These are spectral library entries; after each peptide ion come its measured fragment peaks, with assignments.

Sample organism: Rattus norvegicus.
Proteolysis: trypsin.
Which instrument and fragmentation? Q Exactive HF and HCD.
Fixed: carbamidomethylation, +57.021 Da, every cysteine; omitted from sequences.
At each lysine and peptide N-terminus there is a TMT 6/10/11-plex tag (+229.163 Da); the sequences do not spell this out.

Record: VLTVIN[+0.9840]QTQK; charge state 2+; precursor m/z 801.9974
175.119/29
176.161/9
217.178/7
217.197/6
229.131/6
230.171/100 (whole tag)
301.244/40 (a1)
304.304/7
329.239/79 (b1)
330.238/11
345.226/13
376.276/25 (y1)
377.236/12
442.324/52 (b2)
448.277/6
504.335/11 (y2)
525.366/6 (b3-H2O)
543.370/46 (b3)
577.322/7
605.383/16 (y3)
614.451/6
624.431/12 (b4-H2O)
642.440/45 (b4)
672.428/7
703.373/13
709.403/9
715.452/17
716.436/10
733.444/68 (y4)
755.524/32 (b5)
756.537/9
779.992/8
787.459/11
787.792/7
792.997/13 (prec-H2O++)
793.488/13 (prec-NH3++)
796.115/14
796.454/11
796.796/6
817.945/7
848.468/54 (y5)
851.507/8
870.552/43 (b6)
931.493/14
961.557/28 (y6)
962.547/13
981.531/10
982.018/13
1030.078/10
1030.573/19
1038.066/11
1038.570/24
1060.611/9 (y7)
1088.111/8
1115.128/7
1115.628/10
1123.630/34
1124.121/54
1161.674/17 (y8)
1274.749/22 (y9)
1444.855/7
1445.865/14
1446.864/18
1448.847/14
Certainty: 99%